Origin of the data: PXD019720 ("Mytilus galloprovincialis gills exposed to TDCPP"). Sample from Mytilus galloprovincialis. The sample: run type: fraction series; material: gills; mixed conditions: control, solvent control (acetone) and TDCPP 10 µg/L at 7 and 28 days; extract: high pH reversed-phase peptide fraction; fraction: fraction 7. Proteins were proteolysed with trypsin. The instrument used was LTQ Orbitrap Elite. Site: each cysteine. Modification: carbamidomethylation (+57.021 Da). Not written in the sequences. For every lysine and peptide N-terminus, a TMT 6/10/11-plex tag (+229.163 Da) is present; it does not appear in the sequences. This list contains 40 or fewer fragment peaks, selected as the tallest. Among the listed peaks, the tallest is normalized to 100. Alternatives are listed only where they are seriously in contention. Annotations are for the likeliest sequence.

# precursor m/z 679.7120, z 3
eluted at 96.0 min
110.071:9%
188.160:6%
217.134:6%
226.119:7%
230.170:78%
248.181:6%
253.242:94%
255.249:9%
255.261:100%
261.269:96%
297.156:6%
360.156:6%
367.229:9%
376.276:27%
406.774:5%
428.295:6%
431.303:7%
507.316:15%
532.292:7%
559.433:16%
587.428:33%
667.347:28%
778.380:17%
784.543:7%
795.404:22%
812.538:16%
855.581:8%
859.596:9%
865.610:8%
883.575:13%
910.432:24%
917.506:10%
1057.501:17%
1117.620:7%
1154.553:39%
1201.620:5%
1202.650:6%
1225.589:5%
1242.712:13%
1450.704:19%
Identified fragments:
mz,ion
376.276,y1
507.316,y2
667.347,y3
795.404,y4
910.432,y5
1057.501,y6
1154.553,y7
1225.589,y8
1450.704,y10
587.428,b1
812.538,b3
406.774,b3++
883.575,b4
778.380,y4-NH3
559.433,a1
784.543,a3
855.581,a4
297.156,PQA internal
360.156,PFD internal
230.170,cleaved tag
Top hit: KPQAPFDQCMK
Est. probability: 99%
Mods: only the fixed ones; Calculated mass: 2036.1156 Da; Matched intensity: 49%; From protein: NADH dehydrogenase (Ubiquinone) 1 alpha subcomplex subunit 8 (MGAL_10B040702, A0A8B6DFL9); Protein positions: 60-70; Order taken from the database: P2-Q3